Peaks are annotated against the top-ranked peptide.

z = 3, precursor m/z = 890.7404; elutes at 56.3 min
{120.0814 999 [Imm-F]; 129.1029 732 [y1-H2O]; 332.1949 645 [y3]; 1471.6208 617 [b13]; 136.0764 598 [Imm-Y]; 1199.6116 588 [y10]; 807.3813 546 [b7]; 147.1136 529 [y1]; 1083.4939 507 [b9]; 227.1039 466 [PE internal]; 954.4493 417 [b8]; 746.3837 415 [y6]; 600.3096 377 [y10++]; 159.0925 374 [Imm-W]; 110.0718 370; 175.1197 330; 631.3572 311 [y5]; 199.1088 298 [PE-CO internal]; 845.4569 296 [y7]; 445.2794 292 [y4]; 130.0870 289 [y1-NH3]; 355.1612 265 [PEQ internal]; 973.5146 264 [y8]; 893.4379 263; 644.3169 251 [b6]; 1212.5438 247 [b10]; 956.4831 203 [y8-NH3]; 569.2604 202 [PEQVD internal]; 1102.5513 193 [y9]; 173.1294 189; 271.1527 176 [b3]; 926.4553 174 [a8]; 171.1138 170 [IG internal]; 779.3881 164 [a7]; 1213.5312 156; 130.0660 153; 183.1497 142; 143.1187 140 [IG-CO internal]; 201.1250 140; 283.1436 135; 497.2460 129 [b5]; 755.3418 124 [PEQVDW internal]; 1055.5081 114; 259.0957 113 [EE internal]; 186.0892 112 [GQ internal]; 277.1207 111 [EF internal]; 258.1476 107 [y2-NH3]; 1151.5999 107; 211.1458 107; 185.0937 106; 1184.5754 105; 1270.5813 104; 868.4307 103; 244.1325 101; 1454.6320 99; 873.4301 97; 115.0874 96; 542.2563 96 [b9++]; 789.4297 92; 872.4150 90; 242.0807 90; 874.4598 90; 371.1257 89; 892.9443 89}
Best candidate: GGRPEFYFEEGSDPEQVDWIGQK
ID confidence: 0.99
Mods: none
Precursor error: -1.5 ppm
Bonds covered: 16 of 22
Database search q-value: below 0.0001

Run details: Peptides were generated by digestion with trypsin. The method of fragmentation was HCD.